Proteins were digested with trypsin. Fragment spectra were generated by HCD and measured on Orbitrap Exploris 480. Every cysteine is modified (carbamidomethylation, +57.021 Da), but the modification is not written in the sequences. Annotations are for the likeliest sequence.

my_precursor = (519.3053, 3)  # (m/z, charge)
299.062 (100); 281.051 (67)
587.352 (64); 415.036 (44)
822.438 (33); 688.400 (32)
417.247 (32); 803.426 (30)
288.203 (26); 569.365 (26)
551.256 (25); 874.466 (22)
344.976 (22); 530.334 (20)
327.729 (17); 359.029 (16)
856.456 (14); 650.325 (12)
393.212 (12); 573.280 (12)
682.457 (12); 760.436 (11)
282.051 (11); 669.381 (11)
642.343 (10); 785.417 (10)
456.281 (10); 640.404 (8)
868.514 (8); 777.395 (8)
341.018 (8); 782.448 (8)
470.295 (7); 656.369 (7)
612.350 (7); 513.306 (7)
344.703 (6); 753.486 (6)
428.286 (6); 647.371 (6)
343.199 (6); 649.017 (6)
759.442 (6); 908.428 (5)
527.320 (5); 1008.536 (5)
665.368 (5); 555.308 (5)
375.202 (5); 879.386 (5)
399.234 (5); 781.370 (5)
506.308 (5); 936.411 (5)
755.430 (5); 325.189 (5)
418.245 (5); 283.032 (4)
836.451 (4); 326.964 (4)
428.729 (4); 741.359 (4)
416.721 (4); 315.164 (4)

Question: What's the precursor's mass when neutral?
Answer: Result 1554.894 Da; calc: (m/z − 1.00728) × 3.

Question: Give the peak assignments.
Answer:
y2 288.203
internal KDV 343.199
y6++ 344.703
y7-H2O++ 393.212
y3-H2O 399.234
y3 417.247
y8-H2O++ 428.729
internal LKDV 456.281
b4 470.295
prec-H2O+++ 513.306
y4 530.334
b5 569.365
y5 587.352
y12-H2O++ 656.369
y12++ 665.368
b6 682.457
y6 688.400
b7 753.486
y7-H2O 785.417
y7 803.426
y8-H2O 856.456
b8 868.514
y8 874.466

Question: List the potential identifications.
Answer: ILKDVIADTGIELR (0.99)

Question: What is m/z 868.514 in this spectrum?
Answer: The annotation at m/z 868.514 is b8, which stands for the first 8 residues (ILKDVIAD), charge 1+.

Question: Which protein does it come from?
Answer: Response regulator (MXAN_6012, Q1CZM6), residues 19 to 32.

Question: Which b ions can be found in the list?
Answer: b4, b5, b6, b7 and b8.